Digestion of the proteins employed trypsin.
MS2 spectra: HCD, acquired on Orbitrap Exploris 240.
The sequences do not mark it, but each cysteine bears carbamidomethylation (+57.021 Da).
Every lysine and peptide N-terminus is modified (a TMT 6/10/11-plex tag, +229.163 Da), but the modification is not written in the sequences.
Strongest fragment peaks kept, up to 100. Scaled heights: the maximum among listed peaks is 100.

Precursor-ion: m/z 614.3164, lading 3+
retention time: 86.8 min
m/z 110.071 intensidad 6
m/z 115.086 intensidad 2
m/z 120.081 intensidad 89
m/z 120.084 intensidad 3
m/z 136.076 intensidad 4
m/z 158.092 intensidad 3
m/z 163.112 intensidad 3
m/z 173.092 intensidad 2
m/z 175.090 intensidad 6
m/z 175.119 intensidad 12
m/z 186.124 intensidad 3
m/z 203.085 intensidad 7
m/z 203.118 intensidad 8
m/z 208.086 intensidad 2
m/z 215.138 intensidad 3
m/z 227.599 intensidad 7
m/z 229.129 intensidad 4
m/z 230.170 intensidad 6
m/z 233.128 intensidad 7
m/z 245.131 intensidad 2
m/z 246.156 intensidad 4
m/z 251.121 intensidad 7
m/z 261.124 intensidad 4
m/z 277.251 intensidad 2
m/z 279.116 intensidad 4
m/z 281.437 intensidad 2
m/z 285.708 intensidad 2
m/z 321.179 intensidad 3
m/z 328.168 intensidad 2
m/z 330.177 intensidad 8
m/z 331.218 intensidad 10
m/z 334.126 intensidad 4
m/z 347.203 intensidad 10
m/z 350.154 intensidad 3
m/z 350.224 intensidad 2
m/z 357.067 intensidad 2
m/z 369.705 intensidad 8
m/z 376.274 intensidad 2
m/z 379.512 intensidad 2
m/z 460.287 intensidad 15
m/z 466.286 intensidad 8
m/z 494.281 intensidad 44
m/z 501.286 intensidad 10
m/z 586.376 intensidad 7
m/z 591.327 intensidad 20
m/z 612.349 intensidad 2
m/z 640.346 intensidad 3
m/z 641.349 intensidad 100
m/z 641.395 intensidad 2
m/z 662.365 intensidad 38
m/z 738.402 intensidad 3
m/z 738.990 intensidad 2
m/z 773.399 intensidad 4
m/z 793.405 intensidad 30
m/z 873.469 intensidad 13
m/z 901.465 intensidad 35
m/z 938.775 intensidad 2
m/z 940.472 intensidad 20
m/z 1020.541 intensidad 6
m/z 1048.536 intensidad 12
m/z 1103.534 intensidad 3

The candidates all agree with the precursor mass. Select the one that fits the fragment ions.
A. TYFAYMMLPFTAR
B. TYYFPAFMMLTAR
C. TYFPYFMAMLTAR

Best fit: C
Totals of matched b and y ions: 7 for A, 9 for B and 15 for C.

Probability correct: 99%
Peak assignments: 641.349 (b(3)) | 120.081 (F immonium) | 494.281 (b(2)) | 662.365 (y(6)) | 901.465 (b(5)) | 793.405 (y(7)) | 591.327 (y(5)) | 940.472 (y(8)) | 460.287 (y(4)) | 873.469 (a(5)) | 1048.536 (b(6)) | 175.119 (y(1)) | 331.218 (b(1)) | 347.203 (y(3)) | 330.177 (y(3)-NH3) | 466.286 (a(2)) | 233.128 (internal-PY-CO) | 203.085 (internal-MA) | 251.121 (internal-FM-CO) | 1020.541 (a(6)) | 230.170 (cleaved tag) | 175.090 (internal-MA-CO) | 334.126 (internal-MAM) | 136.076 (Y immonium) | 261.124 (internal-PY) | 229.129 (y(2)-NH3) | 246.156 (y(2)) | 279.116 (internal-FM) | 738.402 (b(4)) | 158.092 (y(1)-NH3) | 1103.534 (y(9)) | 350.154 (internal-FMA) | 215.138 (internal-LT) | 173.092 (internal-TA) | 245.131 (internal-ML)